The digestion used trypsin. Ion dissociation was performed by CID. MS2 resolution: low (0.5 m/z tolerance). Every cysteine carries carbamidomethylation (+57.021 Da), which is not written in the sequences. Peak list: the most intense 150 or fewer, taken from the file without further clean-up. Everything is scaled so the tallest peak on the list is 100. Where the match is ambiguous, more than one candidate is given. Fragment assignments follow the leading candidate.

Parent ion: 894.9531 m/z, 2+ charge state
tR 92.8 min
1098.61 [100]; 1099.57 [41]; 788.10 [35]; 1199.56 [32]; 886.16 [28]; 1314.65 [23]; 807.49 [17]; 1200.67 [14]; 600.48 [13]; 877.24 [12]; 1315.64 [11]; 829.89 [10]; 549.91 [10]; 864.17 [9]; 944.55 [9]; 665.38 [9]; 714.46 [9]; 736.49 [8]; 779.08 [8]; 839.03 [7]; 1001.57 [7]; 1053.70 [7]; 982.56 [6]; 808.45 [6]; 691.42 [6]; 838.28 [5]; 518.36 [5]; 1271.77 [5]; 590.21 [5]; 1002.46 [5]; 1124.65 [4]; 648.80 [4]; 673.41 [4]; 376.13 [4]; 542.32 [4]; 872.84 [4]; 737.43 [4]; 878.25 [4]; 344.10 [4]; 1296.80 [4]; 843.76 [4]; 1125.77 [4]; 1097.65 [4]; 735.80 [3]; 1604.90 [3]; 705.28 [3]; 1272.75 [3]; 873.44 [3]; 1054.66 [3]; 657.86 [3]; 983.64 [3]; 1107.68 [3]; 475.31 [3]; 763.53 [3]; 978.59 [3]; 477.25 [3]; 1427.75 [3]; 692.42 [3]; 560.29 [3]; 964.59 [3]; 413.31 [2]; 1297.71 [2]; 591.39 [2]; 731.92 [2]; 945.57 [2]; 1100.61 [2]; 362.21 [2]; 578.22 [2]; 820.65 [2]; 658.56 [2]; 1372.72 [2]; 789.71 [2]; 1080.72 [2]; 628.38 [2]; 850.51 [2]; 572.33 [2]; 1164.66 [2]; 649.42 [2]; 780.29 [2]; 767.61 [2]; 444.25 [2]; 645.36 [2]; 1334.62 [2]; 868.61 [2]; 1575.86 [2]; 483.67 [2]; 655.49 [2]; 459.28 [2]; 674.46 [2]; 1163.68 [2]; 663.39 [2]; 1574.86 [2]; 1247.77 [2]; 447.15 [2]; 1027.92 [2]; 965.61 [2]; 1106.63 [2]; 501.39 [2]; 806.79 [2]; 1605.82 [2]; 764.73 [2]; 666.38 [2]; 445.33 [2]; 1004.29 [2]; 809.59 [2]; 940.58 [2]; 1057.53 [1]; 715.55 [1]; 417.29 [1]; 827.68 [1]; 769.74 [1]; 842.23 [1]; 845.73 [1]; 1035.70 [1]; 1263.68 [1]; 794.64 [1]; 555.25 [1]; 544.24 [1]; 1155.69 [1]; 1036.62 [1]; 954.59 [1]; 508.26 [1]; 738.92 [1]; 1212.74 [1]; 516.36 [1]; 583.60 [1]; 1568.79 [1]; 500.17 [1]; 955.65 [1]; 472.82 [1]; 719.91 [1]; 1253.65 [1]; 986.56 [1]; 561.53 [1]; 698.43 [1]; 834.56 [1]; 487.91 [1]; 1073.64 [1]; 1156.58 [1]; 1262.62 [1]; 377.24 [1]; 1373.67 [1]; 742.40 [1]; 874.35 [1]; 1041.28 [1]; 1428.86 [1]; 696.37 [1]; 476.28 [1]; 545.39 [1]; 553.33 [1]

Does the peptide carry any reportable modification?
Yes, it bears a heavy SILAC label on R16.

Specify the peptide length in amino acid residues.
It contains 16 residues.

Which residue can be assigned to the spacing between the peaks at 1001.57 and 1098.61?
Observed 97.04, residue mass 97.05, matched to proline (P).

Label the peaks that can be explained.
518.36	y4+
665.38	y5+ +F
736.49	y6+ +A
807.49	y7+ +A
944.55	y8+ +H
1001.57	y9+ +G
1098.61	y10+ +P
549.91	y10++
1199.56	y11+ +T
600.48	y11++
1314.65	y12+ +D
657.86	y12++
1427.75	y13+ +L
714.46	y13++
788.10	y14++ +F
362.21	b3+ +ITF
475.31	b4+ +L
691.42	b6+ +DT
982.56	b9+ +PGH
1053.70	b10+ +A
1124.65	b11+ +A
1271.77	b12+ +F
1372.72	b13+ +T
1604.90	b15+ +TM
779.08	y14-H2O++
572.33	b5-H2O+
673.41	b6-H2O+
964.59	b9-H2O+
886.16	p-H2O++
476.28	b4+ isotope
666.38	y5+ isotope
674.46	b6-H2O+ isotope
692.42	b6+ isotope
737.43	y6+ isotope
808.45	y7+ isotope
945.57	y8+ isotope
965.61	b9-H2O+ isotope
1002.46	y9+ isotope
1054.66	b10+ isotope
1099.57	y10+ isotope
1125.77	b11+ isotope
1200.67	y11+ isotope
1272.75	b12+ isotope
1315.64	y12+ isotope
1373.67	b13+ isotope
1428.86	y13+ isotope
1605.82	b15+ isotope

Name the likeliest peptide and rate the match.
ITFLDTPGHAAFTTMR(+10) 0.99

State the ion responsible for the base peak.
The peak at m/z 1098.61 is assigned to y10+, which represents the last 10 residues (PGHAAFTTMR), charge 1+.